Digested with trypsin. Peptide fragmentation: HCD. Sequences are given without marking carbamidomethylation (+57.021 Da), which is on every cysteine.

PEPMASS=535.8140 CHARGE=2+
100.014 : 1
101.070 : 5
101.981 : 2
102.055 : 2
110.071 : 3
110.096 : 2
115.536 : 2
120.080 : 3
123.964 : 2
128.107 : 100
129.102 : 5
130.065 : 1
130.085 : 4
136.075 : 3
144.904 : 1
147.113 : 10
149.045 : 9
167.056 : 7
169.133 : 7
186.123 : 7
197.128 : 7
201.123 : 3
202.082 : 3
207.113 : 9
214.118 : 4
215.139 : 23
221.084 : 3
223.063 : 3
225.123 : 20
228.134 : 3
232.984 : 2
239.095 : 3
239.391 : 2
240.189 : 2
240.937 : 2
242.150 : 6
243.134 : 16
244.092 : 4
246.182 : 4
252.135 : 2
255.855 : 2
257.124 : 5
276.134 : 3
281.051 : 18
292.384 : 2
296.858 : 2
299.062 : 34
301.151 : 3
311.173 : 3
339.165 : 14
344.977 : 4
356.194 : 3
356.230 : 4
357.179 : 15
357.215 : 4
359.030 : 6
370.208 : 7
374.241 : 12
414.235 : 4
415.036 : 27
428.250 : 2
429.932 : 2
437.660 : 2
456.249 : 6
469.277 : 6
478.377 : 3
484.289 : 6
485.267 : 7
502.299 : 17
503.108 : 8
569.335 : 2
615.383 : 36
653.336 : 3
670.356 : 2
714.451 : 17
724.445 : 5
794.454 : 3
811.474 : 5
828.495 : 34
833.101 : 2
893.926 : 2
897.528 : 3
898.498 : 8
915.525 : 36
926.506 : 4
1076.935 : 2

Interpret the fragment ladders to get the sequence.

Neutral precursor mass: 1069.613 Da, from m/z 535.8140 at charge 2+.

y ladder (C-terminus first), start = water + proton (19.018):
y1 147.113: +128.095 = K
y2 246.182: +99.069 = V
y3 374.241: +128.059 = Q
y4 502.299: +128.058 = Q
y5 615.383: +113.084 = L/I
y6 714.451: +99.068 = V
y7 828.495: +114.044 = N
y8 915.525: +87.030 = S
Final y -> MH+: 155.10 = L/I with the terminal +42.01

Reading the b ions from the N-terminus, with a proton (1.007) as the start:
b2 243.134: +242.127 = maybe E + L/I, or K + N; order not shown
b3 357.179: +114.045 = N
b4 456.249: +99.070 = V
b5 569.335: +113.086 = L/I

Result: [+42.0106]-LSNVLQQVK, 1069.613 Da (calculated). The steps do not tell L from I, so the letters chosen there are not shown by the ladders.

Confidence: near certain, 99%
Annotated peaks: 147.113 -> y1 +K, 246.182 -> y2 +V, 374.241 -> y3 +Q, 502.299 -> y4 +Q, 615.383 -> y5 +L, 714.451 -> y6 +V, 828.495 -> y7 +N, 915.525 -> y8 +S, 243.134 -> b2 +[+42.0106]-LS, 357.179 -> b3 +N, 456.249 -> b4 +V, 569.335 -> b5 +L, 129.102 -> y1-H2O, 130.085 -> y1-NH3, 356.230 -> y3-H2O, 357.215 -> y3-NH3, 484.289 -> y4-H2O, 485.267 -> y4-NH3, 811.474 -> y7-NH3, 898.498 -> y8-NH3, 225.123 -> b2-H2O, 339.165 -> b3-H2O, 128.107 -> a1, 215.139 -> a2, 428.250 -> a4, 186.123 -> int NV-CO, 202.082 -> int SN, 214.118 -> int NV, 228.134 -> int QV, 242.150 -> int LQ, 257.124 -> int QQ, 301.151 -> int SNV, 356.194 -> int QQV, 370.208 -> int LQQ, 414.235 -> int SNVL, 469.277 -> int VLQQ, 101.070 -> immonium Q